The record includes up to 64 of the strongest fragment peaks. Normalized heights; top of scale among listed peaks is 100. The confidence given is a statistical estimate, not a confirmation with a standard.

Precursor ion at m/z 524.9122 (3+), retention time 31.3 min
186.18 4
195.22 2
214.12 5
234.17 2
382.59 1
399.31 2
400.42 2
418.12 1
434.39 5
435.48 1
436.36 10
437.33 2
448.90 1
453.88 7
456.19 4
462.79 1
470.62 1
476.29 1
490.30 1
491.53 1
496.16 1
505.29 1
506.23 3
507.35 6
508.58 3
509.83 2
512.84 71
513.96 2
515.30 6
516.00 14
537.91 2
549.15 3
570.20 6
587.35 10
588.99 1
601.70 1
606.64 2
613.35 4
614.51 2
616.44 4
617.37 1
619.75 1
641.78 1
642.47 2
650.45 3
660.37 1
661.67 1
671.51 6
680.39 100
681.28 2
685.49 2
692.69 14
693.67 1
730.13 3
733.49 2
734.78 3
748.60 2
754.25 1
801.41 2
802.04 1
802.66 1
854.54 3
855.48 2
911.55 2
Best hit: NVWVDHC(cam)DLSATR - 0.99
Mods: carbamidomethylation on C7
Elemental formula: C66H101N21O22S
Calculated mass: 1571.7151 Da
Bond coverage: 6 of 12
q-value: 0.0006
Measured neutral mass: 1571.715 Da
Order not fixed by the main ion series: D5-C7, D8-L9, S10-R13
Ion assignments:
186.18 4 "a2"
195.22 2 "unknown"
214.12 5 "b2"
234.17 2 "unknown"
382.59 1 "unknown"
399.31 2 "unknown"
400.42 2 "unknown"
418.12 1 "unknown"
434.39 5 "y4"
435.48 1 "y4 13C"
436.36 10 "unknown"
437.33 2 "unknown"
448.90 1 "unknown"
453.88 7 "unknown"
456.19 4 "b7²⁺"
462.79 1 "unknown"
470.62 1 "unknown"
476.29 1 "unknown"
490.30 1 "unknown"
491.53 1 "unknown"
496.16 1 "unknown"
505.29 1 "unknown"
506.23 3 "unknown"
507.35 6 "unknown"
508.58 3 "unknown"
509.83 2 "unknown"
512.84 71 "unknown"
513.96 2 "unknown"
515.30 6 "unknown"
516.00 14 "unknown"
537.91 2 "y9²⁺"
549.15 3 "unknown"
570.20 6 "b9²⁺"
587.35 10 "y10²⁺"
588.99 1 "unknown"
601.70 1 "unknown"
606.64 2 "unknown"
613.35 4 "unknown"
614.51 2 "unknown"
616.44 4 "unknown"
617.37 1 "unknown"
619.75 1 "unknown"
641.78 1 "unknown"
642.47 2 "unknown"
650.45 3 "unknown"
660.37 1 "unknown"
661.67 1 "unknown"
671.51 6 "unknown"
680.39 100 "y11²⁺"
681.28 2 "unknown"
685.49 2 "unknown"
692.69 14 "unknown"
693.67 1 "unknown"
730.13 3 "y12²⁺"
733.49 2 "unknown"
734.78 3 "unknown"
748.60 2 "unknown"
754.25 1 "unknown"
801.41 2 "unknown"
802.04 1 "unknown"
802.66 1 "unknown"
854.54 3 "unknown"
855.48 2 "unknown"
911.55 2 "unknown"

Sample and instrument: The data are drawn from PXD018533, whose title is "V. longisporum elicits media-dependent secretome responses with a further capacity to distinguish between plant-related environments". The sample was obtained from Verticillium longisporum. Conditions of this sample: strain: Vl43; material: culture supernatant (exoproteome); medium: simulated xylem medium; time: 4 days in test medium after 4 days pre-culture. The digestion used trypsin. MS instrument: LTQ Orbitrap Velos | fragmentation: CID. Fragment tolerance: 0.5 m/z.